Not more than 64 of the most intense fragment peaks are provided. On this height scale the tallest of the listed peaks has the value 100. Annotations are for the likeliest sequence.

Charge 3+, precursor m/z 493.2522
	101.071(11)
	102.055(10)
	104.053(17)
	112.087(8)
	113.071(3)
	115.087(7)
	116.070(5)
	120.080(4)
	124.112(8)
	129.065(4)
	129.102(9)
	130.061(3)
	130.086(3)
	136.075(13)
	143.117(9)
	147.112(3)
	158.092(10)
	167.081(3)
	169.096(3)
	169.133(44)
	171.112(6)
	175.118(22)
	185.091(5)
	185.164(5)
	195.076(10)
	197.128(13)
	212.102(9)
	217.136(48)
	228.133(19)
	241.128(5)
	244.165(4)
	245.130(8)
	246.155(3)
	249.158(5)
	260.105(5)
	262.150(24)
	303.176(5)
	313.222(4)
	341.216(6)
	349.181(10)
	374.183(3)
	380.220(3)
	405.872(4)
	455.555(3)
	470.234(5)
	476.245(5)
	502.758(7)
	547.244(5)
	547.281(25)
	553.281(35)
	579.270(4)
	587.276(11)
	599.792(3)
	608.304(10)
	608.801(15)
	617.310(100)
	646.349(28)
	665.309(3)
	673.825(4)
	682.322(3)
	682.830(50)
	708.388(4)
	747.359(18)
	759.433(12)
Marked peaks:
mz,ion
175.118,y1 +R
262.150,y2 +S
349.181,y3 +S
579.270,y5 +TE
747.359,y7 +PA
374.183,y7 2+
502.758,y9 2+ +TR
553.281,y10 2+ +T
617.310,y11 2+ +Q
682.830,y12 2+ +M
455.555,y12 3+
245.130,b2 +IM
608.801,b11 2+
158.092,y1-NH3
608.304,y11-H2O 2+
673.825,y12-H2O 2+
599.792,b11-H2O 2+
217.136,a2
169.096,int(PA)
260.105,int(MQ)
101.071,immonium Q
102.055,immonium E
104.053,immonium M
112.087,immonium R-NH3
Match: IMQTTRPATESSR
Chance of being right: 99%
PTMs: none
Chemical formula: C59H104N20O22S
Mass error: -0.5 ppm
Bonds covered: 9 of 12
Source protein: Bm4962 (Bm4962, A0A0K0JGX1)
Protein positions: 226-238
Observed mass: 1476.735 Da

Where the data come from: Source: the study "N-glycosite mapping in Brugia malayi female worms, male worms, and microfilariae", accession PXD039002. Organism of origin: Brugia malayi. Sample details: material: whole worms; time: adult male; treatment: PNGase F deglycosylation in 18O water; extract: total tryptic peptides (no enrichment). Proteolysis: trypsin. Acquired on Q Exactive.